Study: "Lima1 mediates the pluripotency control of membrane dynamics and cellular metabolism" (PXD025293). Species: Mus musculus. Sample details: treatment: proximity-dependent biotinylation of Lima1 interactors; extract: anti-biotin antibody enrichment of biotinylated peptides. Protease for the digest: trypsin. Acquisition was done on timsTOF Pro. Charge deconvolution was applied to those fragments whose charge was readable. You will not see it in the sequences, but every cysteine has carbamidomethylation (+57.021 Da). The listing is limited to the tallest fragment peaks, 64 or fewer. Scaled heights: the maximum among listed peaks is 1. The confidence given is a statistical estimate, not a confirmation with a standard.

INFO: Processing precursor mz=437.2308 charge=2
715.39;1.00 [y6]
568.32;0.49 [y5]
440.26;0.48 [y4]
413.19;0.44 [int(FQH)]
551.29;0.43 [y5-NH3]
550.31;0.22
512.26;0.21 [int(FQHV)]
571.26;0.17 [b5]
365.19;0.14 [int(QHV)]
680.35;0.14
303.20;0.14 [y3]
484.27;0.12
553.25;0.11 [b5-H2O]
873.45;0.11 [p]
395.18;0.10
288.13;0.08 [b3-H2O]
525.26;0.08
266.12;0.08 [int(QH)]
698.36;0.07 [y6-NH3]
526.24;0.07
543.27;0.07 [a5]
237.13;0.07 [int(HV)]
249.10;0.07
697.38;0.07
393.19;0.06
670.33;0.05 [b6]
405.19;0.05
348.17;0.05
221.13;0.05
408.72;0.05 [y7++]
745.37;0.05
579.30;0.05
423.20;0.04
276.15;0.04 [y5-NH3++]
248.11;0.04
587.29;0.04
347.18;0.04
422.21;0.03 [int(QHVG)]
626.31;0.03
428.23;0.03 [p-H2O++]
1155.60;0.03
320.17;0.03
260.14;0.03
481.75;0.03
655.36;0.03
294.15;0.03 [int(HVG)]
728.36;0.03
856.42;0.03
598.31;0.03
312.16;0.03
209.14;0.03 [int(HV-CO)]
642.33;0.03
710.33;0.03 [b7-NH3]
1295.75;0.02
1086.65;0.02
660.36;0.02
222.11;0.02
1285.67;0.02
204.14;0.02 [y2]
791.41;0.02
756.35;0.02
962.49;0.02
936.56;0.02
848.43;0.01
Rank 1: GTFQHVGK, 99%
Modifications: none; Elemental formula: C39H60N12O11; Precursor error: -3.9 ppm; Explained intensity: 71%; Backbone bonds with an ion: 6 of 7; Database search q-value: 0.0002; Observed mass: 872.447 Da; Termini: one end was not made by the enzyme; Residues the ladder does not order: G7-K8